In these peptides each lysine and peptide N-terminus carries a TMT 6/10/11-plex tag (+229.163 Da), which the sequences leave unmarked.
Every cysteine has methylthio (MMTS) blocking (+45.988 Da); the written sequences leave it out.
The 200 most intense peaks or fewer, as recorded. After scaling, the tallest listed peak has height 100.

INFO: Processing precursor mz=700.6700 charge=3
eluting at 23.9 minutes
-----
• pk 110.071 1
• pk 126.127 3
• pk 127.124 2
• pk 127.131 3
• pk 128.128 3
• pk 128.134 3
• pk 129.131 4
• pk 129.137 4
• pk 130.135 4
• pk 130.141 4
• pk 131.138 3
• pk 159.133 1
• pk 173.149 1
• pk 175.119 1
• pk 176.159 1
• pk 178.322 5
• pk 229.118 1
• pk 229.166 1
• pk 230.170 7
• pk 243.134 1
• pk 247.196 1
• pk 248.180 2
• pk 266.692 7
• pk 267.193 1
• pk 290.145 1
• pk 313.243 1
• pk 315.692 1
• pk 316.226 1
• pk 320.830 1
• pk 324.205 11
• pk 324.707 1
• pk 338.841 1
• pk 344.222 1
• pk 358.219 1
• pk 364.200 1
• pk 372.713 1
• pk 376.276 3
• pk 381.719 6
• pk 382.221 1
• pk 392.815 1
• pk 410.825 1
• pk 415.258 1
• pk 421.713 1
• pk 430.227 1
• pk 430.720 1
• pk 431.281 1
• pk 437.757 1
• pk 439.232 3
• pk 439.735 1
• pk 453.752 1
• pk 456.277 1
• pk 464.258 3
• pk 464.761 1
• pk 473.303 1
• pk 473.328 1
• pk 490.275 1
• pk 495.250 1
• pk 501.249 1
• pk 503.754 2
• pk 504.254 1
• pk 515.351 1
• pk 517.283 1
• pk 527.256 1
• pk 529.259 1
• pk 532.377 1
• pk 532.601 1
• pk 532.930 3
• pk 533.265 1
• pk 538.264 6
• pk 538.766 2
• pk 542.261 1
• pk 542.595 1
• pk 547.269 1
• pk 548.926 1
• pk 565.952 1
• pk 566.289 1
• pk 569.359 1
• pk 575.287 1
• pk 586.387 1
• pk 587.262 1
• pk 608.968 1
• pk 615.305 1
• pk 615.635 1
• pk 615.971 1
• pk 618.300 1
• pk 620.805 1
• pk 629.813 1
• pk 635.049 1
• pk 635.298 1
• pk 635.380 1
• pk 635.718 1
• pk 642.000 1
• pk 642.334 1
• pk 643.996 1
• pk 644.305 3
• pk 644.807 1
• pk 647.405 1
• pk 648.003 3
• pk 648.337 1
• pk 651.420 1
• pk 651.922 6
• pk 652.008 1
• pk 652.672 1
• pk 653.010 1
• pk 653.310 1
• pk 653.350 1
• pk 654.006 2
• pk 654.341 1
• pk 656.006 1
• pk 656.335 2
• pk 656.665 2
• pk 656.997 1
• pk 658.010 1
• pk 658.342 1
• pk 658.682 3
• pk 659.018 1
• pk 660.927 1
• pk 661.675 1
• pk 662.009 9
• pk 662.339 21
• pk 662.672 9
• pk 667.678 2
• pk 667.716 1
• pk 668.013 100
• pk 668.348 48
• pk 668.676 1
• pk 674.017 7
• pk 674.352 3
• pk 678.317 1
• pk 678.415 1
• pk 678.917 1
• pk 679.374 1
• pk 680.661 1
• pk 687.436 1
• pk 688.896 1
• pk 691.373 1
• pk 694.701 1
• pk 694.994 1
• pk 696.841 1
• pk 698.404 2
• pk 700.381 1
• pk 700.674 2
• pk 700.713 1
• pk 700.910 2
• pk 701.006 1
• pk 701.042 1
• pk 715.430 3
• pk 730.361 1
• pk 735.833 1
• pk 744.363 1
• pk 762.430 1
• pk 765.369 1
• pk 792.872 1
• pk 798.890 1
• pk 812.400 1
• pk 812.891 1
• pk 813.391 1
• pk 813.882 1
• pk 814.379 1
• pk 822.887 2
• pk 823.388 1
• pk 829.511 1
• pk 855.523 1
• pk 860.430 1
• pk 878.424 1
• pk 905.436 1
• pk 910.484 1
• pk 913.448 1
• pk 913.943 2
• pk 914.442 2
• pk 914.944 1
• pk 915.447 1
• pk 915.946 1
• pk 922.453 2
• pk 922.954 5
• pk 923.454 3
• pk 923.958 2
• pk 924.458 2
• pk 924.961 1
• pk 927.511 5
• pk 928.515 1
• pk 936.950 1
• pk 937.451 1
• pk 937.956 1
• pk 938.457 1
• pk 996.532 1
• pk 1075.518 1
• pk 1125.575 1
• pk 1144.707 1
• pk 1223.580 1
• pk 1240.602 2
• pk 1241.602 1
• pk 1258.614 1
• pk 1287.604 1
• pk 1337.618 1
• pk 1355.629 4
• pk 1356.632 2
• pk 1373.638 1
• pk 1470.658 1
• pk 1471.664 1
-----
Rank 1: SRLEPDS[+79.9663]EDDDRK, confident, 99%
Modified residues: phosphorylation on S7; Molecular formula: C77[13C]8H141N22[15N]2O35P; Calculated mass: 2098.9938 Da; Precursor mass error: -2.7 ppm; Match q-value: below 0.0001; Organism: Mus musculus; Measured neutral mass: 2098.988 Da
Ion assignments:
precursor-H3PO4+++: 668.013
precursor-H3PO4+++ iso1: 668.348
y3++: 324.205
whole tag: 230.170
y2++: 266.692
y7-H3PO4++: 538.264
y4++: 381.719
b6: 927.511
b10-H3PO4: 1355.629
tag reporter: 130.135
tag reporter: 129.137
tag reporter: 129.131
tag reporter: 130.141
tag reporter: 128.134
y9-H3PO4++: 644.305
tag reporter: 131.138
tag reporter: 128.128
tag reporter: 127.131
y5++: 439.232
y1: 376.276
b4: 715.430
tag reporter: 126.127
b6++: 464.258
tag reporter: 127.124
precursor+++: 700.674
b9-H3PO4: 1240.602
b10-H3PO4 iso1: 1356.632
y7-H3PO4++ iso1: 538.766
b4-NH3: 698.404
y6++: 503.754
b11-H3PO4: 1470.658
b12-H3PO4++ iso1: 814.379
y3++ iso1: 324.707
b4++: 358.219
b12-H3PO4++: 813.882
precursor+++ iso1: 701.006
y11-H3PO4++: 765.369
y3: 647.405
y9-H3PO4++ iso1: 644.807
b7-H3PO4: 996.532
y4++ iso1: 382.221
b11-H3PO4++: 735.833
b2: 473.303
b10-H3PO4++: 678.317
a4: 687.436
b8-H3PO4: 1125.575
b6 iso1: 928.515
y7-H3PO4: 1075.518
y9-H3PO4: 1287.604
b11-H3PO4 iso1: 1471.664
y2++ iso1: 267.193
b6-NH3: 910.484
b3: 586.387
b9-H3PO4++: 620.805
y2-NH3: 515.351
precursor-NH3+++: 694.994
y2: 532.377
y5++ iso1: 439.735
precursor-H3PO4+++ iso2: 668.676
int. LE: 243.134
y4: 762.430
b9-H3PO4 iso1: 1241.602
y6++ iso1: 504.254
y5-NH3: 860.430
y5-NH3++: 430.720
b3-NH3: 569.359
y4-H2O++: 372.713
b6++ iso1: 464.761
b2-NH3: 456.277
y3-NH3++: 315.692
y5-H2O++: 430.227

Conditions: This one is from Mus musculus. Sample conditions: strain: C57BL/6J; material: quadriceps muscle; extract: TiO2 phosphopeptide enrichment (acetyl-lysine flow-through); sex: female; mixed groups: young, aged, aged + Corylin, pooled reference. Proteins were proteolysed with trypsin. Spectra were acquired on Orbitrap Fusion Lumos.